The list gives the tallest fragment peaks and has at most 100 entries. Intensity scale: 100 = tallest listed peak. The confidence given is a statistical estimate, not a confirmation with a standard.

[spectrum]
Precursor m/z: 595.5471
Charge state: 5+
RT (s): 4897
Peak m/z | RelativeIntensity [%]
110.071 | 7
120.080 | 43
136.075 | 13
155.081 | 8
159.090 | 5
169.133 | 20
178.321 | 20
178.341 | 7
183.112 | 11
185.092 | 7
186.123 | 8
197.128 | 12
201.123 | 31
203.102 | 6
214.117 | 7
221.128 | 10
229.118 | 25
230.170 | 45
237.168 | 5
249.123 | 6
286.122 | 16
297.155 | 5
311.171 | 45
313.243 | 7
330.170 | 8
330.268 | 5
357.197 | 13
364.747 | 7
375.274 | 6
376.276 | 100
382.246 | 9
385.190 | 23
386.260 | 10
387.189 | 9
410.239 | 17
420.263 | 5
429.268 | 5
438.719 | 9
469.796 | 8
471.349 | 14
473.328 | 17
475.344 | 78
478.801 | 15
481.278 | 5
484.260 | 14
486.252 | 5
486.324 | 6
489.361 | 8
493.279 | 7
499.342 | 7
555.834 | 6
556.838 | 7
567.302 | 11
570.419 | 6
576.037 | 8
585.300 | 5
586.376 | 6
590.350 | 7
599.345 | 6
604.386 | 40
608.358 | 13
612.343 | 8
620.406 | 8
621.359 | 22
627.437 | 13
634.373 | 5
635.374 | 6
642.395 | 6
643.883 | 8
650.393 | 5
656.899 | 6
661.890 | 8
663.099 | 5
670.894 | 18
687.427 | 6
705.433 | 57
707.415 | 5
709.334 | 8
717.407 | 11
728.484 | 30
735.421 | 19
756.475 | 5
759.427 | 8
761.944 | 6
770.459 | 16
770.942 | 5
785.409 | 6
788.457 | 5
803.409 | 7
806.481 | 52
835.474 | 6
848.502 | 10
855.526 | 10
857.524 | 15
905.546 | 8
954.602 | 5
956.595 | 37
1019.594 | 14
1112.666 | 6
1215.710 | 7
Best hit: VETGVLK(tmt)PGMVVTFAPVNVTTEVK(tmt) (very high)
Monoisotopic mass: 2972.7026 Da; Precursor error: -1.2 ppm; Intensity explained: 69%; Bond coverage: 19 of 23; Precursor neutral mass: 2972.699 Da; Residues whose order the peaks leave open: V1-E2, P8-G9, V12-T13, P16-V17
Peak labels:
mz,ion
120.080,immonium F
155.081,PG internal
169.133,PV-CO internal
185.092,TT-H2O internal
186.123,VN-CO internal
197.128,PV internal
201.123,a2
203.102,TT internal
214.117,VN internal
221.128,TF-CO internal
229.118,b2
230.170,whole tag
249.123,TF internal
286.122,PGM internal
311.171,PVN internal
330.170,b3
376.276,y1
385.190,PGMV internal
387.189,b4
410.239,PVNV internal
469.796,b7-H2O^2+
471.349,LK(tmt) internal
475.344,y2
478.801,b7^2+
484.260,PGMVV internal
486.252,b5
555.834,b9^2+
570.419,VLK(tmt) internal
586.376,y3-H2O
599.345,b6
604.386,y3
608.358,y9^2+
621.359,b10^2+
627.437,GVLK(tmt) internal
635.374,y10-NH3^2+
643.883,y10^2+
661.890,b11-H2O^2+
670.894,b11^2+
687.427,y4-H2O
705.433,y4
717.407,y11^2+
759.427,y12-NH3^2+
761.944,b13-H2O^2+
770.942,b13^2+
806.481,y5
835.474,b14-H2O^2+
905.546,y6
956.595,b7
1019.594,y7
1215.710,y9

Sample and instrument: The sample originates from Homo sapiens. Digestion was done with trypsin. Fragment spectra were generated by HCD and measured on Orbitrap Fusion Lumos.